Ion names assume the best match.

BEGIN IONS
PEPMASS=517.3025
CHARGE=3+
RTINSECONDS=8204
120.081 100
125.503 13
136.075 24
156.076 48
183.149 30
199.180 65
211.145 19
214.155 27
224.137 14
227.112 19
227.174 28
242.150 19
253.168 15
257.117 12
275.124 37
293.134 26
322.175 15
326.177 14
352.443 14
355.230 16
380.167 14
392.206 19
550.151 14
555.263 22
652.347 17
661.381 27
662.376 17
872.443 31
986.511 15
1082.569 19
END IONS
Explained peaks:
m/z 156.076: y1 +H
m/z 293.134: y2 +H
m/z 392.206: y3 +V
m/z 555.263: y4 +Y
m/z 872.443: y7 +GFL
m/z 1082.569: y9 +PL
m/z 662.376: y11^2+ +QL
m/z 227.174: b2 +LL
m/z 355.230: b3 +Q
m/z 275.124: y2-18
m/z 199.180: a2
m/z 183.149: int LP-28
m/z 211.145: int LP
m/z 214.155: int LQ-28
m/z 242.150: int LQ
m/z 120.081: F immonium
m/z 136.075: Y immonium
Peptide call: LLQLPLGFLYVHH
Estimated confidence: firm
Modifications: none | Calculated mass: 1548.8817 Da | Precursor error: +2.6 ppm | Backbone bonds with an ion: 8 of 12 | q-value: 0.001 | Protein match: N-acetylmuramoyl-L-alanine amidase (PGLYRP2, Q96PD5) | Position in protein: 399-411 | Species: Homo sapiens | Neutral mass: 1548.886 Da

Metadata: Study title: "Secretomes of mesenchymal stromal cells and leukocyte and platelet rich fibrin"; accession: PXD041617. Sample species: Homo sapiens. The sample: material: L-PRF conditioned medium; extract: conditioned medium, 3 kDa ultrafiltration. Proteolytic enzyme: trypsin. Data were collected with HCD fragmentation on LTQ Orbitrap Elite.